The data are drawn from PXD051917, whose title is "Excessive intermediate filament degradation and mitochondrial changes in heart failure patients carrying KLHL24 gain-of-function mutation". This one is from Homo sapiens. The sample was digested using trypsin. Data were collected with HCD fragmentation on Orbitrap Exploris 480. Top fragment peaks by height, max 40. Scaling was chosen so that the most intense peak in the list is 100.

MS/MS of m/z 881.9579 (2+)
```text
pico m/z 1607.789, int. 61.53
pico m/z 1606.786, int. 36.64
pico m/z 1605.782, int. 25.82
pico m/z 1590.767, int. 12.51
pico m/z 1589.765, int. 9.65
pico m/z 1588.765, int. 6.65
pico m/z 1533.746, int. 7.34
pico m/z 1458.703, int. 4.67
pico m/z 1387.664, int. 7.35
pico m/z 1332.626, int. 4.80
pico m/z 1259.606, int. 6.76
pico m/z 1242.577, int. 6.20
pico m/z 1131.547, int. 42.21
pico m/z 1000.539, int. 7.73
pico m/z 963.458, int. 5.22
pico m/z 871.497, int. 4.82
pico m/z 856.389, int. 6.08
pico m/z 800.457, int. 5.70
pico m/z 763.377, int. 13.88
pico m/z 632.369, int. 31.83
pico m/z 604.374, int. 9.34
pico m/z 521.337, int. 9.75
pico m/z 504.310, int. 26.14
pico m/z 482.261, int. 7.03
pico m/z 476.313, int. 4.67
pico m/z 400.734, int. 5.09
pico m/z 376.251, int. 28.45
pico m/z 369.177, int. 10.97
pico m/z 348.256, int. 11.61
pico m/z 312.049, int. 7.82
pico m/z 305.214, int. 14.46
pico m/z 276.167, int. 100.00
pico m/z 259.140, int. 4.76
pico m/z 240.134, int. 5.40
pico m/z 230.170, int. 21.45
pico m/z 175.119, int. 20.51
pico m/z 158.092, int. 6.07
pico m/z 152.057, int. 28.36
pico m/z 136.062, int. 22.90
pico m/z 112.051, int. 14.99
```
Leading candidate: [+304.2071]-AQQPAAELMQDTR (0.99)
Elemental formula: C67[13C]7H124N20[15N]2O25S | Monoisotopic mass: 1761.9004 Da | Precursor error: +0.5 ppm | Intensity explained: 57% | Protein's organism: Homo sapiens | Neutral mass: 1761.901 Da
Matched peaks: [(158.092, "y1-17"), (175.119, "y1"), (240.134, "PAA internal"), (259.140, "y2-17"), (276.167, "y2"), (305.214, "tag ion"), (348.256, "a1"), (369.177, "PAAE internal"), (376.251, "b1"), (476.313, "a2"), (482.261, "PAAEL internal"), (504.310, "b2"), (604.374, "a3"), (632.369, "b3"), (763.377, "y6"), (800.457, "b5"), (871.497, "b6"), (963.458, "y8"), (1000.539, "b7"), (1131.547, "y10"), (1242.577, "y11-17"), (1259.606, "y11"), (1387.664, "y12")]